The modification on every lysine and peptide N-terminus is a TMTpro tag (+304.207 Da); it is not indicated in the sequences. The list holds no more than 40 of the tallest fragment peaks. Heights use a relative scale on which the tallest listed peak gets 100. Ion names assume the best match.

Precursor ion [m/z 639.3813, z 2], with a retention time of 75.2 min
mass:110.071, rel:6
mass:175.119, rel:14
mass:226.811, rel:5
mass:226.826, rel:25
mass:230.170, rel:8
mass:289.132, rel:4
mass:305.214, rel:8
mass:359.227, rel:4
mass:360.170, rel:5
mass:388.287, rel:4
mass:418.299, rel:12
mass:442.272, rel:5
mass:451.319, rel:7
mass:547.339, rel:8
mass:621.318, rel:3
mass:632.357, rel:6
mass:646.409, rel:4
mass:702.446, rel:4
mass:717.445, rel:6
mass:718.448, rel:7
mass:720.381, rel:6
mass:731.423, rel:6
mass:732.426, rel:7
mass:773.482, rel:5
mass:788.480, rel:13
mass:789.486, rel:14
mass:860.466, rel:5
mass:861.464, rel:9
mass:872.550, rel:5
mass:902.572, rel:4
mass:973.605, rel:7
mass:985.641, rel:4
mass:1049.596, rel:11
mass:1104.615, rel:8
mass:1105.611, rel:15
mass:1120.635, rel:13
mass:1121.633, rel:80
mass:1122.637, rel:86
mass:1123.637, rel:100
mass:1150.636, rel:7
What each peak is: 175.119 = y1; 788.480 = b5; 418.299 = b1; 547.339 = b2; 305.214 = whole tag; 717.445 = b4; 731.423 = y7; 632.357 = y6; 860.466 = y8; 360.170 = y3-NH3; 646.409 = b3; 289.132 = y2-NH3
Best hit: IEVAALAMR, almost certain
PTMs: only the fixed ones | Elemental formula: C50[13C]7H101N13[15N]2O15S | Calculated monoisotopic mass: 1276.7498 Da | Matched intensity: 17% | Bond coverage: 6 of 8 | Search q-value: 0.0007 | Protein: Bdellovibrio beta-sandwich domain-containing protein (Bd1046, Q6MP22) | Position in protein: 81-89 | Species: Bdellovibrio bacteriovorus | Residues whose order the peaks leave open: L6-M8

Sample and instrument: The sample was sourced from Bdellovibrio bacteriovorus HD100. For digestion, trypsin was used. Acquired on Orbitrap Fusion Lumos.